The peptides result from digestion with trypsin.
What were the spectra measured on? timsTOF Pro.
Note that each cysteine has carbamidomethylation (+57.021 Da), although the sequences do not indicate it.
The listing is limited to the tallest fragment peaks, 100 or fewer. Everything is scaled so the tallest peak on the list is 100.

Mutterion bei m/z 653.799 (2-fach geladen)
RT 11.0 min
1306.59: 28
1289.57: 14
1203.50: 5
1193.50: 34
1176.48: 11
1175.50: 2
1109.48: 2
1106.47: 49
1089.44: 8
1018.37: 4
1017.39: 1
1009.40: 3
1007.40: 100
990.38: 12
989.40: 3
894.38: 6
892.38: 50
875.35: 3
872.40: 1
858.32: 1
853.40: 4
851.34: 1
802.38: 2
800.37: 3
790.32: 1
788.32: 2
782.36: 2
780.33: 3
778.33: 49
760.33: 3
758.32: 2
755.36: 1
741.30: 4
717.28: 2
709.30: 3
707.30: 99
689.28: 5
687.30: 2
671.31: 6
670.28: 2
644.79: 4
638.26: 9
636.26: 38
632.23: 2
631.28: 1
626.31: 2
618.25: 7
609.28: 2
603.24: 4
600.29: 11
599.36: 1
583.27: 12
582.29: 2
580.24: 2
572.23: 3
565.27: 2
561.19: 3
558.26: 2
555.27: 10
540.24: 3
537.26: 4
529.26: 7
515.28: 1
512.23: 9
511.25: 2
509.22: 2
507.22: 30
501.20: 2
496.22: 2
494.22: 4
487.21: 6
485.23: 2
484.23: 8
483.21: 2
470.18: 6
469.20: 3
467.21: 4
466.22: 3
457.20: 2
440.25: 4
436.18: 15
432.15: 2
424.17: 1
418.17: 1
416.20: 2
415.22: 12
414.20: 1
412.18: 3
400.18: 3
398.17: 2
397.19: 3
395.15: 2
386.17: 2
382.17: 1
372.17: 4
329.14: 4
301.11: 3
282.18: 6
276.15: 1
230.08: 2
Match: LSVDNAAEACEK - 99%
Mods: only the fixed ones
Monoisotopic mass: 1305.5871 Da
Explained intensity: 77%
Precursor neutral mass: 1305.583 Da
Cleavage: one end was not made by the enzyme
Interpreted peaks: DN internal = 230.08, y2 = 276.15, b3-H2O = 282.18, VDN internal = 329.14, VDNA internal = 400.18, b4 = 415.22, y3-H2O = 418.17, AEAC internal = 432.15, y3 = 436.18, y4 = 507.22, b5-H2O = 511.25, b5-NH3 = 512.23, b5 = 529.26, b6-H2O = 582.29, b6-NH3 = 583.27, b6 = 600.29, y5-H2O = 618.25, y5 = 636.26, precursor-H2O 2+ = 644.79, y6-H2O = 689.28, y6 = 707.30, y7-H2O = 760.33, y7 = 778.33, b8-H2O = 782.36, b8 = 800.37, b9-H2O = 853.40, y8-NH3 = 875.35, y8 = 892.38, y9-H2O = 989.40, y9-NH3 = 990.38, y9 = 1007.40, y10-NH3 = 1089.44, y10 = 1106.47, y11-H2O = 1175.50, y11-NH3 = 1176.48, y11 = 1193.50, precursor = 1306.59